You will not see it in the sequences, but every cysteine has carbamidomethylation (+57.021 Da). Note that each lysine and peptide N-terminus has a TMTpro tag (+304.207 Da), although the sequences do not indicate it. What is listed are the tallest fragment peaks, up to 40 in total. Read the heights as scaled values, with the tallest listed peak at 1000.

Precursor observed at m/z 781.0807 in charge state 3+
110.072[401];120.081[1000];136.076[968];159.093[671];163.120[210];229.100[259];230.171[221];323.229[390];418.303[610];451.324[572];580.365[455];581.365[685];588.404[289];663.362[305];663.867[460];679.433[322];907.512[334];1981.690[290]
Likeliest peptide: IYWNFENYPMVEK
Match probability: 0.99
Monoisotopic mass: 2340.2110 Da
Precursor error: +4.0 ppm
Share of listed intensity explained: 70%
Cleavages seen: 6 of 12
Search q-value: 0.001
Protein match: Intraflagellar transport protein 70B (Ift70b, Q9CY00)
Species: Mus musculus
Precursor neutral mass: 2340.220 Da
Assigned peaks: 451.324 y1+ | 580.365 y2+ | 679.433 y3+ | 907.512 y5+ | 418.303 b1+ | 581.365 b2+ | 229.100 internal-PM | 120.081 F immonium | 136.076 Y immonium | 159.093 W immonium

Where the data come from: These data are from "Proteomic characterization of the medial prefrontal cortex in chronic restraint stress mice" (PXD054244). The sample was prepared from Mus musculus. Recorded for this sample: material: medial prefrontal cortex. Digest: trypsin. Data acquired on Orbitrap Fusion Lumos.